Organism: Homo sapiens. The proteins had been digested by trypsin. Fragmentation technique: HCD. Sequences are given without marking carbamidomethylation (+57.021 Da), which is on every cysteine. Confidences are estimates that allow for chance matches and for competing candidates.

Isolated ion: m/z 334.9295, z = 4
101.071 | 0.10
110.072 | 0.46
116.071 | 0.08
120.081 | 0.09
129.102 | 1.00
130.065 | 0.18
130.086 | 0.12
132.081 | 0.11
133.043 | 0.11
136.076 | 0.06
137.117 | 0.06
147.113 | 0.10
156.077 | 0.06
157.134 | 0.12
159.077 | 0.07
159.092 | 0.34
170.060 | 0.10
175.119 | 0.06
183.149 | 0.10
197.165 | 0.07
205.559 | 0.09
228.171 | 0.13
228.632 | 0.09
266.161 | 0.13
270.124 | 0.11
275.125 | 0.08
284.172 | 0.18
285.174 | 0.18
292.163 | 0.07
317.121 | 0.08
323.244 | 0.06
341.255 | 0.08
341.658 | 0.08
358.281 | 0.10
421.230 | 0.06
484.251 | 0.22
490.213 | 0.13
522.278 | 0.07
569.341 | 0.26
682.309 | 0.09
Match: KVIQWCTHHK (99%)
Modified residues: only the fixed ones | Chemical formula: C60H93N19O14S | Theoretical neutral mass: 1335.6870 Da | Precursor mass error: +1.4 ppm | Explained intensity: 57% | Taxon: Homo sapiens | Order not fixed by the main ion series: K1-V2, Q4-W5
Peak identities: immonium Q (101.071) | immonium H (110.072) | y1-H2O (129.102) | y1-NH3 (130.086) | immonium C(cam) (133.043) | y1 (147.113) | immonium W (159.092) | b2 (228.171) | y2-H2O (266.161) | y2 (284.172) | b3-H2O (323.244) | b3 (341.255) | y5^2 (341.658) | y3 (421.230) | y7-NH3^2 (490.213) | y4 (522.278) | y5 (682.309)